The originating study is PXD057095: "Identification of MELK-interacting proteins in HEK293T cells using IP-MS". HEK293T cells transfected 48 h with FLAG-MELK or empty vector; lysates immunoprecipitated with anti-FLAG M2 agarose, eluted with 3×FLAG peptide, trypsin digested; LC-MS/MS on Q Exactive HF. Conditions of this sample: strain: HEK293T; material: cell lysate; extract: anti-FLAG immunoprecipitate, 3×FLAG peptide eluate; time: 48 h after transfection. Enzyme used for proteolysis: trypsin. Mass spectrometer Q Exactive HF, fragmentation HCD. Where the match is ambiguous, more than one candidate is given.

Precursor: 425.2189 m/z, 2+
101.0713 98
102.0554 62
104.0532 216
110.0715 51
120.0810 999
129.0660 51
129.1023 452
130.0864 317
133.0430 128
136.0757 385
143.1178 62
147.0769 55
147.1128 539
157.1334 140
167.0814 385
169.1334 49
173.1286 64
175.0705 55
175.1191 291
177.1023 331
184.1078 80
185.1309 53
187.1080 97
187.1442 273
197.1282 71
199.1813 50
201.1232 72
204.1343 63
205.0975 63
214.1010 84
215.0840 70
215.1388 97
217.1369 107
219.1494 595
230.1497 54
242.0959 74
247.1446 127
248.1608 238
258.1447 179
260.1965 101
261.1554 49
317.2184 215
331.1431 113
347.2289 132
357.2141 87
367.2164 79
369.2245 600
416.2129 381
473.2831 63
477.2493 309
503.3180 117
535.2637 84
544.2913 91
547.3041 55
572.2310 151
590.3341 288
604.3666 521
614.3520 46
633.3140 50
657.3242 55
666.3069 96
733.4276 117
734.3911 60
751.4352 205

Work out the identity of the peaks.
ion	m/z
a1	101.0713
immonium M	104.0532
y1-H2O	129.1023
y1-NH3	130.0864
immonium C(cam)	133.0430
y1	147.1128
b2-H2O	242.0959
y2	260.1965
y3	317.2184
internal-LC[Carbamidomethyl]G	331.1431
parent-H2O++	416.2129
y4	477.2493
b5-H2O	572.2310
y5	590.3341

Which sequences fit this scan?
QMLC[Carbamidomethyl]GIK
Estimated probability: 0.99

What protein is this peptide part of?
Mitogen-activated protein kinase 8 (MAPK8, P45983), residues 134 to 140 (not unique: other genes encoding it, 2).

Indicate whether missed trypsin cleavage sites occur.
It has none.